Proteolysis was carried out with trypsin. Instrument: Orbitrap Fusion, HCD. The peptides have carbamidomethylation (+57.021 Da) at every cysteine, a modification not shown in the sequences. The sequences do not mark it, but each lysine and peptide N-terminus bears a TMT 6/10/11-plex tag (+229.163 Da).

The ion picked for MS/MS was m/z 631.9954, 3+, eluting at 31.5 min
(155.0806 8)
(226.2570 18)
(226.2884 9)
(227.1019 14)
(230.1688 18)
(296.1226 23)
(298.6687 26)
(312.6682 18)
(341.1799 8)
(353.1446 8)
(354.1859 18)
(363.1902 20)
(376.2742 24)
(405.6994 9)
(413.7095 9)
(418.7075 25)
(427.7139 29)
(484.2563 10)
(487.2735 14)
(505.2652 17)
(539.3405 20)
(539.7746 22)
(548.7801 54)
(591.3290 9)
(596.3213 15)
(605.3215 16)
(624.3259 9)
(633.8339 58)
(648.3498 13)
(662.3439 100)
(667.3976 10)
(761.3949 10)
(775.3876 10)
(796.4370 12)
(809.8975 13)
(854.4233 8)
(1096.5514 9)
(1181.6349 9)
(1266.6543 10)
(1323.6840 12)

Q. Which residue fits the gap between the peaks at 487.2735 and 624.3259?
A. Delta = 137.0524; match: histidine (H) (residue mass 137.0589).

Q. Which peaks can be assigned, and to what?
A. y1 = 376.2742 | y2 = 539.3405 | y3 = 667.3976 | y4 = 796.4370 | b2 = 487.2735 | b3 = 624.3259 | b3++ = 312.6682 | b4++ = 363.1902 | b5 = 854.4233 | b5++ = 427.7139 | b6++ = 484.2563 | b4-H2O++ = 354.1859 | b5-H2O++ = 418.7075 | tag ion = 230.1688

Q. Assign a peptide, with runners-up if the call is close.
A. QEHTELMEQYK
Match probability: 99%
Other possibilities: none

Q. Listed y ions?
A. y1, y2, y3 and y4.

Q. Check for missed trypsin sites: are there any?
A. No site was missed.

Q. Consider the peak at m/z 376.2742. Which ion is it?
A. Identity of m/z 376.2742: y1 - the last residue (K), charge 1+.